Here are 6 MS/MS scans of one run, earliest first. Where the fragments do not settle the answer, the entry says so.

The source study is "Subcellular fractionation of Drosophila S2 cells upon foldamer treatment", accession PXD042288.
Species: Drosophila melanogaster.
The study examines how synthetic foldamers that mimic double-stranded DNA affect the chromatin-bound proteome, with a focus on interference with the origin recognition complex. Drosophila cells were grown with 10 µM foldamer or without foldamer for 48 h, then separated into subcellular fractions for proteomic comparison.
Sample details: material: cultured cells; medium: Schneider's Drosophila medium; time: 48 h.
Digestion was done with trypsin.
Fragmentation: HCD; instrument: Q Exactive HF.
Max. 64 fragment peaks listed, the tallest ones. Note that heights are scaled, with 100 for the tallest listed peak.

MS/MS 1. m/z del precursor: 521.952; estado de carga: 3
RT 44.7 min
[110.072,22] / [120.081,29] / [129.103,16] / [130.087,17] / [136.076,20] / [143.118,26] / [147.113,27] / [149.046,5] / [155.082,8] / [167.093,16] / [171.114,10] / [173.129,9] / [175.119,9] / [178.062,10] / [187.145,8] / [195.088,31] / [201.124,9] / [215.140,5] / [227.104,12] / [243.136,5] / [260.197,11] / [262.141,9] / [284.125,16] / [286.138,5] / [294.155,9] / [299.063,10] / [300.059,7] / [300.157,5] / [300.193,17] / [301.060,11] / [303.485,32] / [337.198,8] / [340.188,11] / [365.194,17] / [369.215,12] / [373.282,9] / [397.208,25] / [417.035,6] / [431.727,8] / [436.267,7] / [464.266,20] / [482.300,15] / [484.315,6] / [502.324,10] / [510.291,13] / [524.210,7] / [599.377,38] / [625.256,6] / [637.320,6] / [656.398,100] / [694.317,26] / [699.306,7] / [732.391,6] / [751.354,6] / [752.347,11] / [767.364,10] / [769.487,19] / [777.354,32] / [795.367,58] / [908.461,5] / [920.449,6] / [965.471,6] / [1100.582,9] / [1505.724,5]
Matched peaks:
110.072	immonium H
129.103	y1-H2O
130.087	y1-NH3
143.118	a2
147.113	y1
155.082	int GP
167.093	int GH-CO
171.114	b2
187.145	y3++
195.088	int GH
215.140	int TL
227.104	int PE
243.136	int EL
260.197	y2
284.125	int GPE
294.155	int VGH
300.193	y5++
337.198	a4
340.188	int PEL
365.194	b4
369.215	int TLGP
373.282	y3
397.208	int LGPE
436.267	a5
464.266	b5
484.315	y4-H2O
502.324	y4
599.377	y5
656.398	y6
694.317	b7
769.487	y7
777.354	b8-H2O
795.367	b8
908.461	b9
965.471	b10
1100.582	y10
Match: AVGHVN[+0.9840]DTLGPELIK
Reliability: highly likely, 95%
PTMs: deamidation on N6
Elemental formula: C69H114N18O23
Precursor neutral mass: 1562.834 Da
Order not shown by the fragments: A1-V2, G3-H4, N6-D7

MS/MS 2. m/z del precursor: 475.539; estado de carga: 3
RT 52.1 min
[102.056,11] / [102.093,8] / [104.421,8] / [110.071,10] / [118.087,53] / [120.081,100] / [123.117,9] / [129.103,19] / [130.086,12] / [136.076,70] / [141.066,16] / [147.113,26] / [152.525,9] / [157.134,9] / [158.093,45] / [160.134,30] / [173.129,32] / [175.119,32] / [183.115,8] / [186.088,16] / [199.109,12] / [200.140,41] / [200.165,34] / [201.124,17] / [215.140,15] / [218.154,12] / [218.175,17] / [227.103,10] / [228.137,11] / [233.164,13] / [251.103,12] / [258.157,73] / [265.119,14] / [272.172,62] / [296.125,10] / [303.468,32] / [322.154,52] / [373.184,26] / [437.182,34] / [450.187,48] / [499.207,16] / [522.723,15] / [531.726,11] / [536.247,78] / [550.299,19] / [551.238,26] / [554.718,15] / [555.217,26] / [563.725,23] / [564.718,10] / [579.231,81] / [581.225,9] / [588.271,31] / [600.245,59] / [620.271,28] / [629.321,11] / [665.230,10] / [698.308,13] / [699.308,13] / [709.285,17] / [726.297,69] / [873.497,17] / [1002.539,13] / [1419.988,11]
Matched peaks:
102.056	immonium E
120.081	immonium F
136.076	immonium Y
158.093	a2
175.119	y1
186.088	b2
258.157	y2-CH4SO
322.154	y2
373.184	y3-CH4SO
437.182	y3
499.207	y7++
531.726	y8-CH4SO++
536.247	y4-CH4SO
554.718	y8-H2O++
555.217	y8-NH3++
563.725	y8++
588.271	y9-CH4SO++
600.245	y4
620.271	y9++
699.308	y5
709.285	b6-NH3
Match: NALEEFVYDM[+15.9949]R, carrying a sodium ion in place of a proton (+21.982 Da) at an undetermined site
Reliability: highly likely, 90%
Precursor neutral mass: 1423.595 Da

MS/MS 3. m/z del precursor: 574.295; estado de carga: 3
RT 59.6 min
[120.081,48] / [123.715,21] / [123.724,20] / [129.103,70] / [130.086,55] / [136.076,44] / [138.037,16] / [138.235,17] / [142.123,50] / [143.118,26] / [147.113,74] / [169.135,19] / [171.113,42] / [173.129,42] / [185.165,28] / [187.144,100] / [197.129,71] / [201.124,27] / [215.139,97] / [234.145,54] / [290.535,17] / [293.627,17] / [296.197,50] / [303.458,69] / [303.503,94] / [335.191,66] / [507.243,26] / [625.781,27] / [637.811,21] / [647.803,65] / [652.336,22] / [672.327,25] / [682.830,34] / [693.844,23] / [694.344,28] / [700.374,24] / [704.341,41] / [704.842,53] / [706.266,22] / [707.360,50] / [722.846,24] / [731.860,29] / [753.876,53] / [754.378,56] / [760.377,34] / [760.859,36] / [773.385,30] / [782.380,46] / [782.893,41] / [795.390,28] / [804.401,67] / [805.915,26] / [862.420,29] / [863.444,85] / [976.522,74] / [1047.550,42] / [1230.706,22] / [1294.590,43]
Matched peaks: none
Match: no confident match
Precursor neutral mass: 1719.863 Da

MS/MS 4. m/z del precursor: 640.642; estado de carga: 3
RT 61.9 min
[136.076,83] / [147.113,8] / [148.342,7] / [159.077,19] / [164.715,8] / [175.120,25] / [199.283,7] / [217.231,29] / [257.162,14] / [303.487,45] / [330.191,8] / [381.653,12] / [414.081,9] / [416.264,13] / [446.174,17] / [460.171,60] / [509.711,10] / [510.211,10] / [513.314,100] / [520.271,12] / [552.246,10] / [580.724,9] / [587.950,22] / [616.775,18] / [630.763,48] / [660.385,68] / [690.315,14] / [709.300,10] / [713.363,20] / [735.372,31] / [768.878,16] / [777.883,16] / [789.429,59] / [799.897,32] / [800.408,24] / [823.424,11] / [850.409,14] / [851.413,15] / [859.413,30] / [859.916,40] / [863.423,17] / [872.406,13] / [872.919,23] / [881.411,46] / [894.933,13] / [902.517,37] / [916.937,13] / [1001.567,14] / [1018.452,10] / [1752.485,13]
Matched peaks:
136.076	immonium Y
159.077	b2
175.120	y1
257.162	y4++
416.264	y3
513.314	y4
587.950	y14+++
660.385	y5
735.372	y12++
789.429	y6
799.897	y13++
872.919	y14-NH3++
902.517	y7
916.937	y15++
1001.567	y8
Match: SAYESTLEVLEFPQIR, carrying a calcium ion in place of two protons (+37.947 Da) at an undetermined site
Reliability: highly likely, 90%
Precursor neutral mass: 1918.904 Da

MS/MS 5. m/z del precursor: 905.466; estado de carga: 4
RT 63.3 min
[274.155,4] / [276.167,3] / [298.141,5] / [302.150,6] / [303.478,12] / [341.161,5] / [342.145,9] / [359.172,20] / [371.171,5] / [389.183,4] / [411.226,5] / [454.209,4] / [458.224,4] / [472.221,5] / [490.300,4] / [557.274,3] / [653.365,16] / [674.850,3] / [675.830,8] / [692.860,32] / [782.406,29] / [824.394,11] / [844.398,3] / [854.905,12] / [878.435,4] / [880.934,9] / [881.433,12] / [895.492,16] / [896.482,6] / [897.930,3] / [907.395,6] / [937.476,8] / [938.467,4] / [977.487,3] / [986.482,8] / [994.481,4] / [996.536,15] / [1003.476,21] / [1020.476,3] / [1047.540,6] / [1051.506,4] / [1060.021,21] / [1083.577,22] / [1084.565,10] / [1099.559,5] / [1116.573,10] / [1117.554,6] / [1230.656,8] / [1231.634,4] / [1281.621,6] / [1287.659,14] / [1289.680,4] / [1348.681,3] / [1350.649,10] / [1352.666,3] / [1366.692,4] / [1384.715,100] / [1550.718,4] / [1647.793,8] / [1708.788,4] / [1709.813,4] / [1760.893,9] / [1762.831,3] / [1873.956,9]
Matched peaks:
276.167	y2
298.141	int PAE
302.150	int PGF
341.161	b3-H2O
342.145	b3-NH3
359.172	b3
389.183	int PQY
411.226	int PAEL
458.224	int ISEQ
490.300	y4
557.274	int PPQYA
653.365	y5
692.860	y12++
782.406	y6
844.398	b7
854.905	b15++
895.492	y7
986.482	b9
994.481	b18-H2O++
996.536	y8
1003.476	b18++
1051.506	b19-NH3++
1060.021	b19++
1083.577	y9
1099.559	b10
1116.573	b20++
1230.656	y10
1287.659	y11
1352.666	b25-NH3++
1366.692	y12-H2O
1384.715	y12
Match: NPFPPQYAAISEQHQPAELIPGFSTIEYTITR isolated at M+3
Reliability: almost certain, 99%
PTMs: none
Elemental formula: C166H247N41O50
Precursor neutral mass: 3617.835 Da (M+3 peak)
Order not shown by the fragments: N1-F3, P4-Y7, S11-Q15, P16-E18, T29-I30, T31-R32

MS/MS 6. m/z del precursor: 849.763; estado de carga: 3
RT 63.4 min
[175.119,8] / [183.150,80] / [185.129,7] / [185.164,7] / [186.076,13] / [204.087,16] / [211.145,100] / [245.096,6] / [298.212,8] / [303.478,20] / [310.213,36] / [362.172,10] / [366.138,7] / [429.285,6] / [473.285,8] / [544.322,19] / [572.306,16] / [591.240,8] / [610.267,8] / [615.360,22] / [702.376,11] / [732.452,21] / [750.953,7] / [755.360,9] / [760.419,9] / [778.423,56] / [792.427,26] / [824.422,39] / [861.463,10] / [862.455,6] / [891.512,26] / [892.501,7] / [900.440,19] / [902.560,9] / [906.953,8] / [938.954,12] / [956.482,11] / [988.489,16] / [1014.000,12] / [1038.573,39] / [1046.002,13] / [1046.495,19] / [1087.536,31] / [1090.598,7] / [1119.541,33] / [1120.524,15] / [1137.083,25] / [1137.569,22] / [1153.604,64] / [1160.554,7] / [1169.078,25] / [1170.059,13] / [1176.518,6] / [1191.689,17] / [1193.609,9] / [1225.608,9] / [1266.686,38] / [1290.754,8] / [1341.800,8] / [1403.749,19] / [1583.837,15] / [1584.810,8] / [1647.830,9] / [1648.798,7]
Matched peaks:
175.119	y1
183.150	a2
211.145	b2
245.096	int PM[+15.9949]
310.213	b3
362.172	int VFD
473.285	y4
544.322	y5
572.306	b5
610.267	int PM[+15.9949]HLD
615.360	y6
702.376	y12++
755.360	b13++
778.423	y7
792.427	y14-CH4SO++
824.422	y14++
891.512	y8
900.440	b8
906.953	y16-CH4SO++
938.954	y16++
988.489	y17++
1014.000	y18-CH4SO++
1038.573	y9
1046.002	y18++
1046.495	y18++ 13C
1087.536	y19-CH4SO++
1119.541	y19++
1153.604	y10
1160.554	y20-NH3++
1169.078	y20++
1193.609	y21-CH4SO++
1225.608	y21++
1266.686	y11
1403.749	y12
1583.837	y14-CH4SO
1647.830	y14
Match: PLVFDVNDPM[+15.9949]HLDFIYAAANLR
Reliability: highly likely, 95%
PTMs: oxidation on M10
Elemental formula: C117H175N29O33S
Precursor neutral mass: 2546.267 Da
Termini: one end was not made by the enzyme
Order not shown by the fragments: N7-D8, P9-M10, A19-L21